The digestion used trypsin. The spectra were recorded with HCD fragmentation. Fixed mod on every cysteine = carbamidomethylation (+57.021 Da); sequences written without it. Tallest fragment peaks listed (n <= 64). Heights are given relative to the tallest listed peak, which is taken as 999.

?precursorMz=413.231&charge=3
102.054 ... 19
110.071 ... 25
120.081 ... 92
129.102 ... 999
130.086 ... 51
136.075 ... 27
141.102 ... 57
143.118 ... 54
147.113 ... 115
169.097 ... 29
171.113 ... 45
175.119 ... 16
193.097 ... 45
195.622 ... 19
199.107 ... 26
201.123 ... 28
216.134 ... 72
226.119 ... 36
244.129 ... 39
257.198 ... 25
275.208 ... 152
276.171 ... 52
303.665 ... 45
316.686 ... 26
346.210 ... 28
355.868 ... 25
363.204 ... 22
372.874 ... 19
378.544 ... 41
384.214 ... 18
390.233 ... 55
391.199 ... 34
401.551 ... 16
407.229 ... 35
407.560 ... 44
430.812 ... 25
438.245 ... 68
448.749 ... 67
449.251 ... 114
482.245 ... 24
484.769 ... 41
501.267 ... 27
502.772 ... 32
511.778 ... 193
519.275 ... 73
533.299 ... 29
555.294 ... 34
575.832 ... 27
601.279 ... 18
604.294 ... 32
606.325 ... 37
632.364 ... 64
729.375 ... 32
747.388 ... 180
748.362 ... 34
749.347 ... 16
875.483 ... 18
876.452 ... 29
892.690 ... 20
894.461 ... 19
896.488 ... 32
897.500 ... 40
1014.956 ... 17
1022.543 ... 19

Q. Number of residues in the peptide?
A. It has 10 residues.

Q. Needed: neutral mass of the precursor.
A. Subtract 1.00728 from the m/z and multiply the result by 3: 1236.671 Da.

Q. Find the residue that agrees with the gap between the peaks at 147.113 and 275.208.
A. Measured gap 128.095 versus residue mass 128.095: a match to lysine (K).

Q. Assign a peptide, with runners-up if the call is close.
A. SKFKDLEDKK (0.99)

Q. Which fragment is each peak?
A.
- y1-H2O+, 129.102
- y8++, 511.778
- y6+, 747.388
- y2+, 275.208
- y1+, 147.113
- Imm-F, 120.081
- y4+, 519.275
- b2+, 216.134
- y7++, 438.245
- y5+, 632.364
- y3+, 390.233
- int(KF), 276.171
- y1-NH3+, 130.086
- b5++, 303.665
- p-NH3+++, 407.560
- int(KD), 244.129
- b5+, 606.325
- p-H2O+++, 407.229
- int(FKD), 391.199
- y6-H2O+, 729.375
- y8-H2O++, 502.772
- y4-H2O+, 501.267
- y9++, 575.832
- y5++, 316.686
- b2-NH3+, 199.107
- y2-H2O+, 257.198
- b8++, 482.245
- b3+, 363.204
- y8+, 1022.543
- Imm-E, 102.054
- y3++, 195.622
- y7+, 875.483

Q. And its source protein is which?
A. Ubiquitin carboxyl-terminal hydrolase 14 (USP14, P54578), residues 372 to 381.

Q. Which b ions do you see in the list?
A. b2, b3, b5 and b8.